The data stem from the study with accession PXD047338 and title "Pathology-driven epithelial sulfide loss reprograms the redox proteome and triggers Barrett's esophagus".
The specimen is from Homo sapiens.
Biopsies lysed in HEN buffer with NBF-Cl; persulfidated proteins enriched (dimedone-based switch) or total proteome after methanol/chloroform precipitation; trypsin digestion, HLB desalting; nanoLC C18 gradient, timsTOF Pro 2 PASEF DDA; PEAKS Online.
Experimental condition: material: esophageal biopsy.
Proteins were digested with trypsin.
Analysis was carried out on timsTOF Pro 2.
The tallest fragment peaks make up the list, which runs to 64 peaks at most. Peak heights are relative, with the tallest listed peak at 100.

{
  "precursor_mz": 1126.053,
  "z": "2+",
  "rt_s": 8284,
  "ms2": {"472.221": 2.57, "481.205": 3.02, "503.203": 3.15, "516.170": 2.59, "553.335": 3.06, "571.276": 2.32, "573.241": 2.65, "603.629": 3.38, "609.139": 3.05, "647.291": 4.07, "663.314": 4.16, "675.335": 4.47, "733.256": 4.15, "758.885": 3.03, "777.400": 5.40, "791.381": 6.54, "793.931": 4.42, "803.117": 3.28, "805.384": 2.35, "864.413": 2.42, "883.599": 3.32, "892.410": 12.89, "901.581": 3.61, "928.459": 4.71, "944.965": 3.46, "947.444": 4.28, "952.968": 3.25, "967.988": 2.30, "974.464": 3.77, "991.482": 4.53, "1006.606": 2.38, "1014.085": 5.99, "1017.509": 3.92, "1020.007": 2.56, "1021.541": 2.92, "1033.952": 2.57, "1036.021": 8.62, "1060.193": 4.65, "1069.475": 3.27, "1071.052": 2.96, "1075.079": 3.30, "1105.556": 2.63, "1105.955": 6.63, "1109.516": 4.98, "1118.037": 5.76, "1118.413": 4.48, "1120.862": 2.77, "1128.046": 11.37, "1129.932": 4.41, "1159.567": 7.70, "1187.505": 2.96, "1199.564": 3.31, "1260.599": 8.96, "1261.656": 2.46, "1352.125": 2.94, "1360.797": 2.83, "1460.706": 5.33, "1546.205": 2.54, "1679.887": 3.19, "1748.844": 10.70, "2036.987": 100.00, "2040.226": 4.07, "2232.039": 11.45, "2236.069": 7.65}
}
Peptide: DVPFGFQTVTSDVNKLSSFY - 85%
Mods: none
Chemical formula: C104H151N23O33
Calculated mass: 2250.0845 Da
Share of listed intensity explained: 46%
Bond coverage: 7 of 19
Neutral mass: 2250.091 Da
Cleavage: one end was not made by the enzyme
Order taken from the database: D1-V2, P3-F6, S11-L16, S17-Y20
Peak assignments:
* 503.20 = y4
* 571.28 = y10-H2O^2
* 663.31 = b6
* 791.38 = b7
* 892.41 = b8
* 952.97 = b18-H2O^2
* 974.46 = b9-NH3
* 991.48 = b9
* 1159.57 = y10
* 1260.60 = y11
* 1460.71 = y13
* 1748.84 = b16
* 2036.99 = y18